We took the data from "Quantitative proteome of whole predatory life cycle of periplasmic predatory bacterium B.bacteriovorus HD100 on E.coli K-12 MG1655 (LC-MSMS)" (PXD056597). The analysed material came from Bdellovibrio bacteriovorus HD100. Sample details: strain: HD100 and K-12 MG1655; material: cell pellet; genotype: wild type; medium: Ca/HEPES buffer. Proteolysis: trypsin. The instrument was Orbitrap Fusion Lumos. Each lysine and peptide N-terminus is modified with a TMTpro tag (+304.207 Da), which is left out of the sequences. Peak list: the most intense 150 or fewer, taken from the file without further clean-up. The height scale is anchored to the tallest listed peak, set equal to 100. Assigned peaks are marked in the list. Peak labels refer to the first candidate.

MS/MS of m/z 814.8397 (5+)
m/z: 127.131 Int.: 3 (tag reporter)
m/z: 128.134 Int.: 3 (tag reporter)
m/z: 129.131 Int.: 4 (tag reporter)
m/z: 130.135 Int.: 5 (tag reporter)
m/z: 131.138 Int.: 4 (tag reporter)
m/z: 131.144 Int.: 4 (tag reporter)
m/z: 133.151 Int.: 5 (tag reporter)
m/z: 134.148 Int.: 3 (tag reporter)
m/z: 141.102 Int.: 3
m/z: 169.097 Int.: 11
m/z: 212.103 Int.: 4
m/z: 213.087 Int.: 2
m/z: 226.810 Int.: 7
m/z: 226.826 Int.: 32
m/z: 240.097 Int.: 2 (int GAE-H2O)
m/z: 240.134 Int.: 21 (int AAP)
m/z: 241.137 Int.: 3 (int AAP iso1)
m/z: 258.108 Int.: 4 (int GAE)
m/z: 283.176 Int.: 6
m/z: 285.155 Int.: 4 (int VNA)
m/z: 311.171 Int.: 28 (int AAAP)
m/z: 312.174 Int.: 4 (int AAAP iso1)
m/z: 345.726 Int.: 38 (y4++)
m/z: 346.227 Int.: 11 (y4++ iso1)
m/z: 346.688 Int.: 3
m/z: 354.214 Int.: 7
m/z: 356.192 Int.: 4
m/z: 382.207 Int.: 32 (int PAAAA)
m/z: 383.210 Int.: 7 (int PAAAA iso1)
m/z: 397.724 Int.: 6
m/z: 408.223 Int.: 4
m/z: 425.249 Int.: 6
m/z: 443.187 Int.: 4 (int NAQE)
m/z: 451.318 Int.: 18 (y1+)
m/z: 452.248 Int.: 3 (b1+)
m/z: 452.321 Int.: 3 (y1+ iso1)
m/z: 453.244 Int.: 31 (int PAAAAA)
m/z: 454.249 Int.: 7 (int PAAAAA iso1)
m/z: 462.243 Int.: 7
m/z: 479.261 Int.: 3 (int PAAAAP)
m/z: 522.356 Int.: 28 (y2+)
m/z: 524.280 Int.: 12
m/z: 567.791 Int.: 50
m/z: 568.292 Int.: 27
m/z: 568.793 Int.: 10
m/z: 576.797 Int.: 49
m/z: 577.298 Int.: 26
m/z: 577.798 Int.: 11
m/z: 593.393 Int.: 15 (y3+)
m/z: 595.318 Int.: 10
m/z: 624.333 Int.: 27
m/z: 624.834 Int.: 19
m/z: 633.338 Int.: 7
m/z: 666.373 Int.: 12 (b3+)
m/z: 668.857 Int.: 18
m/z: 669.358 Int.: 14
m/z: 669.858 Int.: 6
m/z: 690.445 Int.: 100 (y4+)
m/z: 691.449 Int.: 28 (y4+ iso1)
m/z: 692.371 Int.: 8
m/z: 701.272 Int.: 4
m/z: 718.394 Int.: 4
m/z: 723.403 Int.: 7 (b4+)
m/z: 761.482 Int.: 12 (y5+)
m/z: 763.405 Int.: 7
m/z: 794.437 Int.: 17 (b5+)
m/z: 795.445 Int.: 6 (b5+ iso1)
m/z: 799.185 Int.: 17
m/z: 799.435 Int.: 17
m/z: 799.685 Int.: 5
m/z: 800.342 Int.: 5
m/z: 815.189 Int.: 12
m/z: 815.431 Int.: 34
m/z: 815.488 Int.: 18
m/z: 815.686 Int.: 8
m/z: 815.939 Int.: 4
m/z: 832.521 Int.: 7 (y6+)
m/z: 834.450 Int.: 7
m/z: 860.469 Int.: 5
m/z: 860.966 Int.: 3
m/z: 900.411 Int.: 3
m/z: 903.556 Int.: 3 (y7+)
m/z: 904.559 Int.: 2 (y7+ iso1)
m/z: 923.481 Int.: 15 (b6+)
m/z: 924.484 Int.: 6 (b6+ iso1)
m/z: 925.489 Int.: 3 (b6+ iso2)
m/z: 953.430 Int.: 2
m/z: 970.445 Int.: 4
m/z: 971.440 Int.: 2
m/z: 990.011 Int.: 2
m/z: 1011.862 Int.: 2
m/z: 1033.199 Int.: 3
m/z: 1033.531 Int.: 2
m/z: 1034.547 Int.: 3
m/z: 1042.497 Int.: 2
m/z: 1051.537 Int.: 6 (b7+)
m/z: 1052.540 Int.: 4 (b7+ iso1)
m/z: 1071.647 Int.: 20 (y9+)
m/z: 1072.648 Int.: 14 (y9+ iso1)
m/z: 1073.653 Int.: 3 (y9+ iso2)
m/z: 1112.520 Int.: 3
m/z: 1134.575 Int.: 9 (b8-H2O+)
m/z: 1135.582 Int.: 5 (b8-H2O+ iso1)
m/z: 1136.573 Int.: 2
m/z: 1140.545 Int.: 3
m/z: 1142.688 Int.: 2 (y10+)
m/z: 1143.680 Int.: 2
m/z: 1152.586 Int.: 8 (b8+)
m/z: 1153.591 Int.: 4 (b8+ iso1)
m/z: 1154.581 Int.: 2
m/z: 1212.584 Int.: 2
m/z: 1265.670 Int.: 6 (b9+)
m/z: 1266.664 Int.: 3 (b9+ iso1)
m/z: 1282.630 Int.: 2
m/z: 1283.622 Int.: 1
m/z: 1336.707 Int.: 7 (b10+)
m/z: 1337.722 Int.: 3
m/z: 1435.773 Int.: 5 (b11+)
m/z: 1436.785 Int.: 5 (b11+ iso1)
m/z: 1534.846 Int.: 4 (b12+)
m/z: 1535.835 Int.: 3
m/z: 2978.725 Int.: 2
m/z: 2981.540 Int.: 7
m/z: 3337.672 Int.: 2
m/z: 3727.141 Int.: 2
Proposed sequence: M[Oxidation]ITGAEQTIAVVNAQEEEVAAAPAAAAAPAAAAPAAK
Confidence: almost certain, 99%
Modifications: oxidation on M1 | Molecular formula: C164[13C]14H295N43[15N]4O58S | Bond coverage: 20 of 36 | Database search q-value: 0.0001 | From protein: Large ribosomal subunit protein bL25 (rplY, Q6MJR4) | Position in protein: 170-206 | Protein's organism: Bdellovibrio bacteriovorus